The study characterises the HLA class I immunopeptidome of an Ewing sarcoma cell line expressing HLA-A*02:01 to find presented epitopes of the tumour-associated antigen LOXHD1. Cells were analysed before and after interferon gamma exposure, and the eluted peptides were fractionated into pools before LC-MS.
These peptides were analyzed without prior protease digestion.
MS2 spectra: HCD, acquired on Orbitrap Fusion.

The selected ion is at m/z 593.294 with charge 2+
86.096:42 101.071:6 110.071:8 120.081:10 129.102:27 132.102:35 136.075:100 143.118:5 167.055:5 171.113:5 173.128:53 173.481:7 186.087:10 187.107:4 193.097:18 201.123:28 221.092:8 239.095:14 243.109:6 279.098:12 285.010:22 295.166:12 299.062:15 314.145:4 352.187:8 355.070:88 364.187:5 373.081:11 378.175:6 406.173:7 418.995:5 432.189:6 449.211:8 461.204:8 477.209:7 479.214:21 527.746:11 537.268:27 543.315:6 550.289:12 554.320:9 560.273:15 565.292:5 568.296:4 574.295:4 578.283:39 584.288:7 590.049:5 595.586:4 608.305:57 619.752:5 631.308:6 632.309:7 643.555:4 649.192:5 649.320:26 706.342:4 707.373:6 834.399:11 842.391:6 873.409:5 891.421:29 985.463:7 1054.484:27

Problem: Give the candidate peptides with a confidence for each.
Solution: SLYDVAGQGYL - 0.99

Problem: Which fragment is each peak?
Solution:
ion	m/z
L/I immonium	86.096
Q immonium	101.071
y1+	132.102
Y immonium	136.075
internal-VA-CO	143.118
internal-VA	171.113
a2+	173.128
internal-GQ	186.087
internal-GY-CO	193.097
b2+	201.123
internal-GY	221.092
internal-GQG	243.109
internal-YD	279.098
y2+	295.166
internal-AGQG	314.145
y3+	352.187
b3+	364.187
internal-GQGY	406.173
b4-H2O+	461.204
b4+	479.214
y5+	537.268
a5+	550.289
b5-H2O+	560.273
b5+	578.283
p-H2O++	584.288
y6+	608.305
b6-H2O+	631.308
b6+	649.320
b7+	706.342
y7+	707.373
b8+	834.399
b9-H2O+	873.409
b9+	891.421
y9+	985.463
b10+	1054.484

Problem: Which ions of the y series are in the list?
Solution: y1, y2, y3, y5, y6, y7 and y9.

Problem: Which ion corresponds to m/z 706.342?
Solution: m/z 706.342, ion b7+, the first 7 residues (SLYDVAG), charge 1+.

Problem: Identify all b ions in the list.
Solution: b2, b3, b4, b5, b6, b7, b8, b9 and b10.

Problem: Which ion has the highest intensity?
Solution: Assignment for m/z 136.075: Y immonium, i.e. the immonium ion of tyrosine.